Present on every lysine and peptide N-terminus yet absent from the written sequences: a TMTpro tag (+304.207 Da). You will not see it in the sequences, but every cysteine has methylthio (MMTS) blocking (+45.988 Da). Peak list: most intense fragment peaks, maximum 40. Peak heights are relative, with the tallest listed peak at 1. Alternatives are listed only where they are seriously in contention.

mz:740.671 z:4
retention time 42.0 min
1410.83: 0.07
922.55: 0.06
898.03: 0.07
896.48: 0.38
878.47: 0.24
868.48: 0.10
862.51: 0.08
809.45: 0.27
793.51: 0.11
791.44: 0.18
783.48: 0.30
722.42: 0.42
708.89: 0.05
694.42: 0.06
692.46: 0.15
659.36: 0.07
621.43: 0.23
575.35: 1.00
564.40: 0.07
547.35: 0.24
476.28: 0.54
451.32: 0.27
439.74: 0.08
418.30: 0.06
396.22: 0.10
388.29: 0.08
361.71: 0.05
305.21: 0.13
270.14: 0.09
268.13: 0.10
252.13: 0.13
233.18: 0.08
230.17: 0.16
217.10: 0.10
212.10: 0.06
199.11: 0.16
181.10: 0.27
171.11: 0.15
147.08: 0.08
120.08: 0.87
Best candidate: GNVFSSPTAAGTPNKETAGLK (almost certain, 99%)
Mods: only the fixed ones
Chemical formula: C112[13C]21H218N28[15N]6O40
Calculated monoisotopic mass: 2958.6596 Da
Bonds covered: 14 of 20
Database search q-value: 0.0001
Observed mass: 2958.655 Da
What each peak is:
m/z 120.08: imm(F)
m/z 171.11: int(GL)
m/z 181.10: int(PT-18)
m/z 199.11: int(PT)
m/z 212.10: int(PN)
m/z 252.13: int(PTA-18)
m/z 270.14: int(PTA)
m/z 305.21: whole tag
m/z 451.32: y1
m/z 476.28: b2
m/z 547.35: a3
m/z 564.40: y2
m/z 575.35: b3
m/z 621.43: y3
m/z 692.46: y4
m/z 694.42: a4
m/z 722.42: b4
m/z 783.48: y9^2
m/z 791.44: b5-18
m/z 793.51: y5
m/z 809.45: b5
m/z 862.51: y11^2
m/z 868.48: a6
m/z 878.47: b6-18
m/z 896.48: b6
m/z 898.03: y12^2
m/z 922.55: y6

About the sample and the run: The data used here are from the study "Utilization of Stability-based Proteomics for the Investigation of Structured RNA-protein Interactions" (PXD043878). The material is from Homo sapiens. Experimental condition: strain: LNCaP; material: nuclear lysate. The proteins underwent trypsin digestion. Data were collected with HCD fragmentation on Orbitrap Exploris 480.